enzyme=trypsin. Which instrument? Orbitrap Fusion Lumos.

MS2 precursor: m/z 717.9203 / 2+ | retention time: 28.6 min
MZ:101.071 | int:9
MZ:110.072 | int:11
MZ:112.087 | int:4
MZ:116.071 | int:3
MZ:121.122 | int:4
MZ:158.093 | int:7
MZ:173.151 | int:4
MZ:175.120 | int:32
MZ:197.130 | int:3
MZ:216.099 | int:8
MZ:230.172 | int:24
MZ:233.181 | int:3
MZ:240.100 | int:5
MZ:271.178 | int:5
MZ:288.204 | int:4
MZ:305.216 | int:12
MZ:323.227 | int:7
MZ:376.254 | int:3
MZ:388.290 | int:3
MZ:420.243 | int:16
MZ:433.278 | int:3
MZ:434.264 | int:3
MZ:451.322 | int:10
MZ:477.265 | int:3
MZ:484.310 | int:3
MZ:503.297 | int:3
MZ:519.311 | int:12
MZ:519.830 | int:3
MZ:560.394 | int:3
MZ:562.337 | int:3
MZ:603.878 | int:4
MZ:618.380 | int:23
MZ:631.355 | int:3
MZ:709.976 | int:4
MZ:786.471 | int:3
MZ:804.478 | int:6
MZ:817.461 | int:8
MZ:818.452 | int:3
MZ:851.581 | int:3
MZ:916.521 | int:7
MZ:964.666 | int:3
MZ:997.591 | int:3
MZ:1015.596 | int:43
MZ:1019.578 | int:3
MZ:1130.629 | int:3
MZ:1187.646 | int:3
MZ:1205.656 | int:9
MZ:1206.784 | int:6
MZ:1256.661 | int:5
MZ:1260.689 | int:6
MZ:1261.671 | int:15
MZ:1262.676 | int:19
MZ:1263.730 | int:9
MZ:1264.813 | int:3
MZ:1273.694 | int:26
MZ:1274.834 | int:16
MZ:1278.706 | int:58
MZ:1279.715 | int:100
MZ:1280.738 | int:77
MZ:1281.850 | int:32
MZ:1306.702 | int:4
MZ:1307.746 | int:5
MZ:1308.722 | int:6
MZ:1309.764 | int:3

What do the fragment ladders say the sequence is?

Precursor record: m/z 717.9203 | charge 2+ | neutral mass 1433.826 Da.

y ions read from the C-terminal end; the starting point is water plus a proton (19.018):
y1 175.120: +156.102 = R
y2 288.204: +113.084 = L/I
y4 503.297: +215.093 = a gap (could be N + T, or Q + S, in either order)
y5 631.355: +128.058 = Q
y7 817.461: +186.106 = a gap (could be S + V, in either order)
y8 916.521: +99.060 = V
y9 1015.596: +99.075 = V
Between the last y ion and the whole peptide (MH+): 419.24 = D with the terminal +304.21

b ladder (N-terminus first), start = proton (1.007):
b1 420.243: +419.236 = D with the terminal +304.21
b2 519.311: +99.068 = V
b3 618.380: +99.069 = V
b? 804.478: +186.098 = a gap (could be W, or S + V, in either order)
b? 1019.578: +215.100 = a gap (could be N + T, or Q + S, in either order)
How far from the last b ion to MH+ minus water? 397.24 = a gap (residues unknown)

b 1019.578 plus y 503.297 differs from the neutral mass plus two protons by 87.03 = S
b 1019.578 plus y 288.204 differs from the neutral mass plus two protons by 128.06 = Q

That gives [+304.2071]-DVV(186.098 Da)QSQLR; these steps do not settle the rest. Any L could be I.

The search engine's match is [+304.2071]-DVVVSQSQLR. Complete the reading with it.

VS weighs 186.100, for the gap of 186.098.
Calculated mass 1433.816 Da; observed 1433.826 Da.

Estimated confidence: confident, 99%
Fragment annotation:
Imm-Q: 101.07
Imm-R-NH3: 112.09
y1-NH3: 158.09
y1: 175.12
y2-NH3: 271.18
y2: 288.20
tag ion: 305.22
b1: 420.24
y4: 503.30
b2: 519.31
b3: 618.38
y5: 631.36
b5-H2O: 786.47
b5: 804.48
y7: 817.46
y8: 916.52
y9-H2O: 997.59
y9: 1015.60
b7: 1019.58